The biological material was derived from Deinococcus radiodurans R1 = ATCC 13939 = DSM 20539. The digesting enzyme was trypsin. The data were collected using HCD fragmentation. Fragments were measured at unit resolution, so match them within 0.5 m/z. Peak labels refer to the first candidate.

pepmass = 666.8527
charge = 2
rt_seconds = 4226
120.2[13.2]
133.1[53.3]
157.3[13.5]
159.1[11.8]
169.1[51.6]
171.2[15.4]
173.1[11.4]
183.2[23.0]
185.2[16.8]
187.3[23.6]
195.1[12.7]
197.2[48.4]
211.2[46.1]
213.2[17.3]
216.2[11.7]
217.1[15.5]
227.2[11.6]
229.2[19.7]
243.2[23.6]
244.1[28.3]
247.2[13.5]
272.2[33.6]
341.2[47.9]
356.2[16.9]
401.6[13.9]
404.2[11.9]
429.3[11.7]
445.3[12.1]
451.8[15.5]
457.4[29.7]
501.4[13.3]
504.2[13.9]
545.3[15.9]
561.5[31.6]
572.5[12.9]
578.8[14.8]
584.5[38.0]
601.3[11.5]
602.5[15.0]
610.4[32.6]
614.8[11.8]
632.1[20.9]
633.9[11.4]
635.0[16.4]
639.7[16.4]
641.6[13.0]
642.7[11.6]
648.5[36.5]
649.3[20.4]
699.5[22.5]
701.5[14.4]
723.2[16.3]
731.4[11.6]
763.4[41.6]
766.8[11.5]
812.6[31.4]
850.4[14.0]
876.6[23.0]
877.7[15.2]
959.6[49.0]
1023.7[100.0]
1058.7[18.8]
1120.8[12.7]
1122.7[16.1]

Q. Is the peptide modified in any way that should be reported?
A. Modified: yes (oxidation on M9).

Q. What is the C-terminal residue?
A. Arginine [R].

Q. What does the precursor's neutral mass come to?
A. 1331.691 Da, where the mass equals 2 times (m/z − 1.00728).

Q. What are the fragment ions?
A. 1023.7 y9; 211.2 b2; 763.4 y7; 648.5 y6; 610.4 y11 2+; 561.5 y5; 457.4 b4; 876.6 y8; 649.3 y6 isotope; 229.2 y2-NH3; 1122.7 y10; 877.7 y8 isotope; 157.3 y1-H2O; 120.2 immonium F

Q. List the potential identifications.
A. IPVFLDSPM(+15.99)AAR (prob. 0.99)

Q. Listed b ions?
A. b2 and b4.